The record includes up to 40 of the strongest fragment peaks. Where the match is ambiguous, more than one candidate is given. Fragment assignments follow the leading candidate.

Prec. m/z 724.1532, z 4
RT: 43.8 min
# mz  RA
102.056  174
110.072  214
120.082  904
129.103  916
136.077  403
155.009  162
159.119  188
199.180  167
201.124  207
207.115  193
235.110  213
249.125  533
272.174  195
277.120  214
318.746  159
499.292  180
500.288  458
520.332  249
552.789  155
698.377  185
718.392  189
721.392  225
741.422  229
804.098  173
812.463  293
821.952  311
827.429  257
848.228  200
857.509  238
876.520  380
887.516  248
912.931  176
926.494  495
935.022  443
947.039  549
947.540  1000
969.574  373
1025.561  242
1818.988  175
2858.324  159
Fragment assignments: 120.082 imm F, 926.494 y(17)-NH3++, 500.288 y(4), 935.022 y(17)++, 812.463 y(7), 520.332 b(5), 1025.561 b(10), 741.422 y(6), 721.392 y(12)++, 110.072 imm H, 718.392 b(21)+++, 499.292 int KEIQ, 102.056 imm E
Proposed peptide: HIIGVFDSGVGGLTVMKEIQAQIPEVR, 60%
Measured neutral mass: 2892.584 Da

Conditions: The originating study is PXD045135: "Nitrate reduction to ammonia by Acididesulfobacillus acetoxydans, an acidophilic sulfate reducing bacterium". The material is from Acididesulfobacillus acetoxydans. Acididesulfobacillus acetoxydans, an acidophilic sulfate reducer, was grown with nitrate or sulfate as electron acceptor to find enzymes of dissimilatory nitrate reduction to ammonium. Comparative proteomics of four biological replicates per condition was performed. Sample details: strain: DSM 29876; material: cells; medium: anoxic basal medium with glycerol and yeast extract; time: mid-exponential phase; treatment: nitrate as electron acceptor (20 mM nitrate). The sample was digested using trypsin. Fragment spectra were generated by HCD and measured on Orbitrap Exploris 480.